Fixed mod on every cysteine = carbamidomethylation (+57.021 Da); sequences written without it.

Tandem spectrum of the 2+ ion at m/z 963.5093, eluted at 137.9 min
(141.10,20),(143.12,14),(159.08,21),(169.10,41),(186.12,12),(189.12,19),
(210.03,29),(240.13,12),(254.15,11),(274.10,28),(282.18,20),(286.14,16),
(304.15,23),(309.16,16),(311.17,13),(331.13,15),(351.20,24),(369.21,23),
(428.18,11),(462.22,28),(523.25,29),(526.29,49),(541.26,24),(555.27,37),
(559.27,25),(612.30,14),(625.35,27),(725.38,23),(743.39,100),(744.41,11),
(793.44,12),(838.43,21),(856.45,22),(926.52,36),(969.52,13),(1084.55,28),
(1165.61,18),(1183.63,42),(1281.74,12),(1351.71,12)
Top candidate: AGLSTEPTVLDVPAISADGI
Conf.: fairly confident, 90%
PTMs: none
Calculated monoisotopic mass: 1924.9993 Da
Mass error: +2.4 ppm
Cleavages seen: 9 of 19
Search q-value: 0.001
Neutral mass: 1925.004 Da
Residues whose order the peaks leave open: A1-E6, P7-V9, P13-A14, S16-A17, G19-I20
Annotated peaks:
141.10 PA-CO internal
159.08 SA internal
169.10 PA internal
189.12 y2
274.10 SAD internal
282.18 PAI internal
286.14 y3-H2O
304.15 y3
311.17 b4-H2O
331.13 SADG internal
369.21 PAIS internal
462.22 y5
526.29 PTVLD internal
541.26 b6-H2O
559.27 b6
625.35 PTVLDV internal
725.38 y8-H2O
743.39 y8
838.43 b9-H2O
856.45 b9
969.52 b10
1084.55 b11
1165.61 b12-H2O
1183.63 b12
1351.71 b14

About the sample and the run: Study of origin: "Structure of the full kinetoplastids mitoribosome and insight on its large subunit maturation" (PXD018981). Organisms in this study: Leishmania tarentolae and Trypanosoma cruzi cruzi. Proteins were cut into peptides with trypsin. These spectra were measured on Q Exactive.